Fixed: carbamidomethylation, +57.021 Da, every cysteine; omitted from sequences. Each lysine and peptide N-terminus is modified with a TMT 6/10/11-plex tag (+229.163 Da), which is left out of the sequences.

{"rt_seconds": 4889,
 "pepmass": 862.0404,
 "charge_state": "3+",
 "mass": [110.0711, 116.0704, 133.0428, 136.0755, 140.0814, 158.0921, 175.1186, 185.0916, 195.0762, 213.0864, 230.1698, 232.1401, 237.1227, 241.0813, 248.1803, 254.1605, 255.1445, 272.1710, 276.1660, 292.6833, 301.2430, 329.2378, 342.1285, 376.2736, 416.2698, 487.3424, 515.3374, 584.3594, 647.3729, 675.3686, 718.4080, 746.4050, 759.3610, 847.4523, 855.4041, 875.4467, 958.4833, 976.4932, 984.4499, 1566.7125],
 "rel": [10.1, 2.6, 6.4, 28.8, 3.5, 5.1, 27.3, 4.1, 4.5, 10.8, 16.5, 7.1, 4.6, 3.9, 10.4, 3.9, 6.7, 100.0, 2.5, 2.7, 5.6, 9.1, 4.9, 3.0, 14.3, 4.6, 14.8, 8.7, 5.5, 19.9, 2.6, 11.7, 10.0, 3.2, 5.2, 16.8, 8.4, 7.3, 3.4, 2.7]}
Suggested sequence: VSVCAETYNPDEEEEDTDPR (90%)
Modifications: only the fixed ones
Molecular formula: C103[13C]4H163N26[15N]O45S
Precursor error: -4.9 ppm
Intensity explained: 80%
Cleavages seen: 9 of 19
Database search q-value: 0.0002
Protein: cAMP-dependent protein kinase type II-alpha regulatory subunit (PRKAR2A, P13861)
Species: Homo sapiens
Residues the ladder does not order: Y8-D18
Fragment ions: 175.1186 (y1); 272.1710 (y2); 329.2378 (b1); 416.2698 (b2); 515.3374 (b3); 675.3686 (b4); 746.4050 (b5); 875.4467 (b6); 976.4932 (b7); 158.0921 (y1-NH3); 254.1605 (y2-H2O); 255.1445 (y2-NH3); 958.4833 (b7-H2O); 301.2430 (a1); 487.3424 (a3); 647.3729 (a4); 718.4080 (a5); 847.4523 (a6); 185.0916 (internal PD-CO); 213.0864 (internal PD); 342.1285 (internal PDE); 133.0428 (C(cam) immonium); 136.0755 (Y immonium); 230.1698 (whole tag)

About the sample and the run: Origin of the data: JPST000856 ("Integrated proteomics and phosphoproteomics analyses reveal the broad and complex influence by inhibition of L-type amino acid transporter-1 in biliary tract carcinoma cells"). Taxonomy: Homo sapiens. Recorded for this sample: strain: KKU-213; material: biliary tract cancer cells; extract: whole proteome. The digestion used trypsin. Spectra from Q Exactive.